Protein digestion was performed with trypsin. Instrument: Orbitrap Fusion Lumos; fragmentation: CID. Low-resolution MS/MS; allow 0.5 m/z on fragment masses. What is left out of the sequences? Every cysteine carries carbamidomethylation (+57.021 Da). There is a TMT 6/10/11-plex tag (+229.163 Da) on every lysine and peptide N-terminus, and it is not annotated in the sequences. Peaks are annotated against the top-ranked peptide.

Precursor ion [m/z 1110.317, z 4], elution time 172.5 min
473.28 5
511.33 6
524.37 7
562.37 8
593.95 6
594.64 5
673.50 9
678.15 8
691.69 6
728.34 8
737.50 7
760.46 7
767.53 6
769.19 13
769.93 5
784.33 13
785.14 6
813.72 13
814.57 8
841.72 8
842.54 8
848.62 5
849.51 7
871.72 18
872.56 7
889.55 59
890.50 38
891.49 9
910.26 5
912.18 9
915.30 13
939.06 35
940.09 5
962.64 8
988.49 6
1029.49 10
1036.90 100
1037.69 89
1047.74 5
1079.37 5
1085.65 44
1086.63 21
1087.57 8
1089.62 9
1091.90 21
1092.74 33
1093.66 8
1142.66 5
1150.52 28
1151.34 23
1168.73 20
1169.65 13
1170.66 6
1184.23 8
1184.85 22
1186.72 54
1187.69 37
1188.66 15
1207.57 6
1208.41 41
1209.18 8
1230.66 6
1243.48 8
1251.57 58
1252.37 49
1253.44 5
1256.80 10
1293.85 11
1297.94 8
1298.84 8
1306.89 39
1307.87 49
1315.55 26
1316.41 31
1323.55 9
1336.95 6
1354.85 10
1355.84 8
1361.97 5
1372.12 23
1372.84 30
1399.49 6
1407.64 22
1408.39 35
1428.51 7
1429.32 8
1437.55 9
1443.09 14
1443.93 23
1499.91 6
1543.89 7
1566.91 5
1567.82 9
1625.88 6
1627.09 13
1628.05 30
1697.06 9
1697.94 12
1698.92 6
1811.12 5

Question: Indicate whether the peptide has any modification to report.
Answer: Nope.

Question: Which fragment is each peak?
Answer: 562.37 = y(3); 1566.91 = y(11); 841.72 = y(12)++; 910.26 = y(13)++; 1036.90 = y(16)++; 1150.52 = y(18)++; 1207.57 = y(19)++; 1251.57 = y(20)++; 1315.55 = y(21)++; 1372.12 = y(22)++; 1407.64 = y(23)++; 1443.09 = y(24)++; 1627.09 = y(28)++; 473.28 = b(2); 673.50 = b(4); 760.46 = b(5); 889.55 = b(6); 1085.65 = b(8); 1186.72 = b(9); 1354.85 = b(11); 1625.88 = b(14); 813.72 = b(14)++; 1567.82 = b(28)++; 1168.73 = b(9)-H2O; 1184.23 = b(21)++ or y(31)+++; 1697.06 = b(15) or b(30)++; 890.50 = b(6) isotope; 1086.63 = b(8) isotope; 1169.65 = b(9)-H2O isotope; 1187.69 = b(9) isotope; 1355.84 = b(11) isotope

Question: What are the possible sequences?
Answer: QDTVSEPVTPASLAALQSDVQPVGHDYVEEVRNDEGK (confidence 0.99)

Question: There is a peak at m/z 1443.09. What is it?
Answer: m/z 1443.09 is y(24)++: the last 24 residues (AALQSDVQPVGHDYVEEVRNDEGK), charge 2+.